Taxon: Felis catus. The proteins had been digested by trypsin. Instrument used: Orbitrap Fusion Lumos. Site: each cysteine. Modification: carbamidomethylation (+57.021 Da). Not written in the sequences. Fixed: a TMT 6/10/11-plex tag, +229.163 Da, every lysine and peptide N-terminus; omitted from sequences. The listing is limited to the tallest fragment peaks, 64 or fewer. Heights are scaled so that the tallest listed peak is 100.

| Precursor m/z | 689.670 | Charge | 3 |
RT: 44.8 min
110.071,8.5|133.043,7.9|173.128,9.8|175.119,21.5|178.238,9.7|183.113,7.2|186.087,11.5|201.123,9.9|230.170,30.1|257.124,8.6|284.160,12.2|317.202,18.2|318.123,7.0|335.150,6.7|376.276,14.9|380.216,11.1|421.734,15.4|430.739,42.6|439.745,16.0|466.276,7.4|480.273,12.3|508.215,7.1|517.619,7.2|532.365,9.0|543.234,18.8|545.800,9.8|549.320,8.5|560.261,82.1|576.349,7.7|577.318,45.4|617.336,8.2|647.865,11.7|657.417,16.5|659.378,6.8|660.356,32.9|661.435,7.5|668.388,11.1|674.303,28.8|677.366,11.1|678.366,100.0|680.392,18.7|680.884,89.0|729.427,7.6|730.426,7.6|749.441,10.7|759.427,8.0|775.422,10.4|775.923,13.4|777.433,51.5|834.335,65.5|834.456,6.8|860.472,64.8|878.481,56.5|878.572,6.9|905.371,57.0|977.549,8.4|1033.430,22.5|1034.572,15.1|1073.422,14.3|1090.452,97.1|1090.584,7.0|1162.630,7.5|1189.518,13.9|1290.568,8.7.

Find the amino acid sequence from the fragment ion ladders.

The 3+ precursor ion, m/z 689.670, has neutral mass 2065.988 Da.

y ions: C-terminus first, starting mass water plus a proton (19.018):
y1 175.119: +156.101 = R
y2 335.150: +160.031 = C(+57.02)
y? 560.261: +225.111 = a gap (could be P + Q, in either order)
y? 674.303: +114.042 = N
y? 834.335: +160.032 = C(+57.02)
y? 905.371: +71.036 = A
y? 1033.430: +128.059 = Q
y? 1090.452: +57.022 = G
y? 1189.518: +99.066 = V
y? 1290.568: +101.050 = T
Last y -> MH+ (whole peptide): 776.43 = a gap that this step does not resolve

b ions read from the N-terminal end; the starting point is a proton (1.007):
b1 317.202: +316.195 = S with the terminal +229.16
b3 577.318: +260.116 = a gap (could be L/I + M(+15.99), or P + Y, in either order)
b4 678.366: +101.048 = T
b5 777.433: +99.067 = V
b6 878.481: +101.048 = T
b7 977.549: +99.068 = V
b8 1034.572: +57.023 = G
b9 1162.630: +128.058 = Q

So far the sequence reads S[260.116]TVTVGQACN[225.111]CR, with masses in place of the unread parts.

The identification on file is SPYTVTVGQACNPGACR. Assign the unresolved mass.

260.116 = PY (calculated 260.116)
225.111 = PGA (calculated 225.111)
Whole peptide: calculated 2065.988 Da, measured 2065.988.

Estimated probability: 0.99
Ion assignments:
133.043,imm C(cam)
173.128,int(TV-28)
175.119,y1
183.113,int(TV-18)
186.087,int(GQ)
201.123,int(TV)
230.170,tag ion
257.124,int(GQA)
317.202,b1
318.123,y2-17
335.150,y2
543.234,y5-17
549.320,a3
560.261,y5
577.318,b3
660.356,b4-18
674.303,y6
678.366,b4
749.441,a5
759.427,b5-18
777.433,b5
834.335,y7
860.472,b6-18
878.481,b6
905.371,y8
977.549,b7
1033.430,y9
1034.572,b8
1073.422,y10-17
1090.452,y10
1162.630,b9
1189.518,y11
1290.568,y12